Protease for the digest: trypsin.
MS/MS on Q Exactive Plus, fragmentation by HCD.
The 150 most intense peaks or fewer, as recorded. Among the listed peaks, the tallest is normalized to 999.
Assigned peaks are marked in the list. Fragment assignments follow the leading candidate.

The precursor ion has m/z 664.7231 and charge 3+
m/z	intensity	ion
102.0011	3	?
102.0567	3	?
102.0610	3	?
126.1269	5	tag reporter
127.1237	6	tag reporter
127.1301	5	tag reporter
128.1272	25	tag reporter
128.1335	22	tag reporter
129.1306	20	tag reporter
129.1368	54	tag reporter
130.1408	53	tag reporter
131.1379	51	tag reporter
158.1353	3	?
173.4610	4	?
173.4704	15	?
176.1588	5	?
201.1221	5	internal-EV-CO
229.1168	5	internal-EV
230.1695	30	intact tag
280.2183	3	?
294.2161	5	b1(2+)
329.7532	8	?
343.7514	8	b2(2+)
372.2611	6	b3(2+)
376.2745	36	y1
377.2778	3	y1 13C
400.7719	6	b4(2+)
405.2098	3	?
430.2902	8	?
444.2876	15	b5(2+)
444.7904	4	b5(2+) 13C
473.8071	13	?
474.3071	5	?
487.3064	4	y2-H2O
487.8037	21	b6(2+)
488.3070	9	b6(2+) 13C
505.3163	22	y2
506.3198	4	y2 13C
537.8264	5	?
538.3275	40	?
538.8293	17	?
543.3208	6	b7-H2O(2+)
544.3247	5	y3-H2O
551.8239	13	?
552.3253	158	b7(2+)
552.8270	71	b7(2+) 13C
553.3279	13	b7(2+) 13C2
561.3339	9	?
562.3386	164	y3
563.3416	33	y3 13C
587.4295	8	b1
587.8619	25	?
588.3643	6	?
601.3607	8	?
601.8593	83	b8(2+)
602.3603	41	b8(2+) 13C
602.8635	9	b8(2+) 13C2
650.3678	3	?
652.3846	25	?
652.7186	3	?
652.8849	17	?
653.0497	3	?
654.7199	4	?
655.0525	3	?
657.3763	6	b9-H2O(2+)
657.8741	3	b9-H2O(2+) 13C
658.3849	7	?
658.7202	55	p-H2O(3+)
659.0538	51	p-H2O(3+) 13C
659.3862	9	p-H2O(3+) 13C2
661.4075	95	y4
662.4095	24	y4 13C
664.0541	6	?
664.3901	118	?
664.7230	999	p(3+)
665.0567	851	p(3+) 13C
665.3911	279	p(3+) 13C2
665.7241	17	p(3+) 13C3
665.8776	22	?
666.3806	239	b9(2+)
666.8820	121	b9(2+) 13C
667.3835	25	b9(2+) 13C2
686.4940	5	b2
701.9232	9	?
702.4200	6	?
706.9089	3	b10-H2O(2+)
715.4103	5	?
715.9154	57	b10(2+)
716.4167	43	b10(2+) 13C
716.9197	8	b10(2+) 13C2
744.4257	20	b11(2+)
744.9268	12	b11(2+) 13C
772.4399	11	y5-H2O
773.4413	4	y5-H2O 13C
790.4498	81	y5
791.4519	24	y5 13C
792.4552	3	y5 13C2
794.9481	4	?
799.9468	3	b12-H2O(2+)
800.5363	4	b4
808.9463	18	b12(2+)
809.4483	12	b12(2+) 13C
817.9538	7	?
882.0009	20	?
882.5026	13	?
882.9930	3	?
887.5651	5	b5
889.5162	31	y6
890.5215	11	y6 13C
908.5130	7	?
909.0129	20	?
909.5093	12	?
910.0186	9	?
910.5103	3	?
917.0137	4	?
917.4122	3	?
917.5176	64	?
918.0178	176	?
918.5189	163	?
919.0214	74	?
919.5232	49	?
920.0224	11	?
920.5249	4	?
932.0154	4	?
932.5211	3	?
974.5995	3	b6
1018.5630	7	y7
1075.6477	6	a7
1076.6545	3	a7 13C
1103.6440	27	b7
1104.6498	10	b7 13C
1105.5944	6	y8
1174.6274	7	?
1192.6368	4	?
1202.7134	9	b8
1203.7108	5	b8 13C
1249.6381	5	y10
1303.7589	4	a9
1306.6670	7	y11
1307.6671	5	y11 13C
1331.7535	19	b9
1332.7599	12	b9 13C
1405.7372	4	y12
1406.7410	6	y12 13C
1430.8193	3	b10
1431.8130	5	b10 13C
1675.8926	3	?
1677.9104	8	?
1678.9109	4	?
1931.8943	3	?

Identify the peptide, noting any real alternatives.
[TMT6plex]-K[TMT6plex]VGGSSEVEVGEK[TMT6plex] (very high)

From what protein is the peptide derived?
Mitochondrial heat shock protein 60-like protein (CTHT_0006080, G0RYB3, Chaetomium thermophilum), residues 407 to 419.

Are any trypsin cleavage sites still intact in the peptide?
Cleavage did not occur after K1; the total is 1.

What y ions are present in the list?
y1, y2, y3, y4, y5, y6, y7, y8, y10, y11 and y12.